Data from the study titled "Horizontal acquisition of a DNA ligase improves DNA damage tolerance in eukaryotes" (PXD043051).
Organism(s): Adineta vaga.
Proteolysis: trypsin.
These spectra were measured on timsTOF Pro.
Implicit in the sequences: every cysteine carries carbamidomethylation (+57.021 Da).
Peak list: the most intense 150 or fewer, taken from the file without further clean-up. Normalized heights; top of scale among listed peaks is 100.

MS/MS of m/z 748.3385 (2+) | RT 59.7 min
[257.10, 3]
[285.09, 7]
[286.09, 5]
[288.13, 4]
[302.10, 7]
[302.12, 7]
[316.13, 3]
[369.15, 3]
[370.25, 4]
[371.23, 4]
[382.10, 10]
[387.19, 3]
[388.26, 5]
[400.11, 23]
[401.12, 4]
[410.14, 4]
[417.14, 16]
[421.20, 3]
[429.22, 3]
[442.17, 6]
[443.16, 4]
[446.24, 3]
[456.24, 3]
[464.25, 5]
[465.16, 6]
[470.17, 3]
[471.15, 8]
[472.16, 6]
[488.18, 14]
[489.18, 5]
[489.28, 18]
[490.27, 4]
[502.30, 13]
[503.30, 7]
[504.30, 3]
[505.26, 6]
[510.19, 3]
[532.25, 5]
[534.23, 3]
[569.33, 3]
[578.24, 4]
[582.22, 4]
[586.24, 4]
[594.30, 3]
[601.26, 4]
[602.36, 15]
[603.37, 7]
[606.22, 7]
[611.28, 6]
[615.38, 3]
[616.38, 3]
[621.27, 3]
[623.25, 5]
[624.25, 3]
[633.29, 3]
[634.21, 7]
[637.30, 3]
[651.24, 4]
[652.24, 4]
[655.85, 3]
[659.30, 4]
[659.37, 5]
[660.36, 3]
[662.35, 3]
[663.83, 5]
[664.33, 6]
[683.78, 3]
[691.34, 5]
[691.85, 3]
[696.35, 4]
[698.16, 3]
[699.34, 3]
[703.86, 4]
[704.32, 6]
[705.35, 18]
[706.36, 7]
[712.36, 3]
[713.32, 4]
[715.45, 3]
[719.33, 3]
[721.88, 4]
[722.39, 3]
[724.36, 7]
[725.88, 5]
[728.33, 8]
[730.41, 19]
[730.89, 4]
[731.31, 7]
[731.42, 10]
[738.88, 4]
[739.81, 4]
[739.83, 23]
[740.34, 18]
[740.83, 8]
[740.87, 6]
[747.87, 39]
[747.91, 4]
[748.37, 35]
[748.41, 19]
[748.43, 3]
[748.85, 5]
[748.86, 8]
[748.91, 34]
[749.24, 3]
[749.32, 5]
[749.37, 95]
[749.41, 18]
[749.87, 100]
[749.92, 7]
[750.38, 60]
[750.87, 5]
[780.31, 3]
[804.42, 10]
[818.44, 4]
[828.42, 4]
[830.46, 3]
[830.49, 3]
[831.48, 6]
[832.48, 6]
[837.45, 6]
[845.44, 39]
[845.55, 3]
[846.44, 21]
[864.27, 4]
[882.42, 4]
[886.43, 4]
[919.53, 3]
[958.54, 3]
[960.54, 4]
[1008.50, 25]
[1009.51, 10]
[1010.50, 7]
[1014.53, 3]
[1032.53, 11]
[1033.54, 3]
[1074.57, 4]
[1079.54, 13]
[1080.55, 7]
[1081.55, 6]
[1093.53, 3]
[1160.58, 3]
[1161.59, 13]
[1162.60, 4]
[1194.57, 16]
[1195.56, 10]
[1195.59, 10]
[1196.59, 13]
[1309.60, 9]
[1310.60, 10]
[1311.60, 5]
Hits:
#1 WDDAYDDLNQLK (0.99)
Modifications: none
Molecular formula: C66H94N16O24
Calculated monoisotopic mass: 1494.6627 Da
Precursor mass error: -0.2 ppm
Cleavages seen: 9 of 11
Precursor neutral mass: 1494.662 Da
Annotated peaks: 302.12 b2, 370.25 y3-H2O, 371.23 y3-NH3, 388.26 y3, 417.14 b3, 465.16 internal-DDAY, 470.17 b4-H2O, 488.18 b4, 489.18 b4 M+1, 502.30 y4, 503.30 y4 M+1, 615.38 y5, 623.25 a5, 624.25 a5 M+1, 651.24 b5, 730.41 y6, 731.42 y6 M+1, 739.83 precursor-NH3++, 740.34 precursor-NH3++ M+1, 740.83 precursor-NH3++ M+2, 845.44 y7, 846.44 y7 M+1, 1008.50 y8, 1009.51 y8 M+1, 1079.54 y9, 1080.55 y9 M+1, 1081.55 y9 M+2, 1194.57 y10, 1309.60 y11, 1310.60 y11 M+1, 1311.60 y11 M+2